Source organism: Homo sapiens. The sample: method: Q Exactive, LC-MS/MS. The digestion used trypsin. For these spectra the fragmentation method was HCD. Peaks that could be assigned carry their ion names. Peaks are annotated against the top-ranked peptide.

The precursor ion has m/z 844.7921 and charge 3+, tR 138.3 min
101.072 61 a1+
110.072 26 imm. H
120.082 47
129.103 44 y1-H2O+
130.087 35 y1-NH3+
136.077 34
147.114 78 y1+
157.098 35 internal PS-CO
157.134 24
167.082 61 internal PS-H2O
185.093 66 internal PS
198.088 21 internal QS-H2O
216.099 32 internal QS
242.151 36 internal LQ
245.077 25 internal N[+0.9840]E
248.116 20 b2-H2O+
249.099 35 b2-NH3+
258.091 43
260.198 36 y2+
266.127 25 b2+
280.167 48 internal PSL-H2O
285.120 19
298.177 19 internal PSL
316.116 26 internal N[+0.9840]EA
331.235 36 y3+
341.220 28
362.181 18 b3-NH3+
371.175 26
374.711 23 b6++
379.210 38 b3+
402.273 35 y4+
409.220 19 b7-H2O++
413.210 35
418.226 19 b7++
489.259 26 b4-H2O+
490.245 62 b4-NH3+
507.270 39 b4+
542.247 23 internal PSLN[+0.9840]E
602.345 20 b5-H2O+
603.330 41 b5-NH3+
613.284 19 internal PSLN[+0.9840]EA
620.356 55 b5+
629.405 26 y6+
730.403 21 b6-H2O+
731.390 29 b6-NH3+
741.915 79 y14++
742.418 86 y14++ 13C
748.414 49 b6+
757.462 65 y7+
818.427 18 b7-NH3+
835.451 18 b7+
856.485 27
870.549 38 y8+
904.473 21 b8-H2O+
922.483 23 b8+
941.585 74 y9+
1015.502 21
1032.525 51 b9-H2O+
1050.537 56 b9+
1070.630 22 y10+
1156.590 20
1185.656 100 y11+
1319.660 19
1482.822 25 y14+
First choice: QHLQIQSSQPSLN[+0.9840]EAIQNLAAIK (99%)
Modifications: deamidation on N13
Formula: C109H182N32O37
Theoretical neutral mass: 2531.3344 Da
Intensity explained: 85%
Cleavages seen: 18 of 22
From protein: Glycine N-acyltransferase (GLYAT, Q6IB77)
Protein positions: 100-122
Precursor neutral mass: 2531.354 Da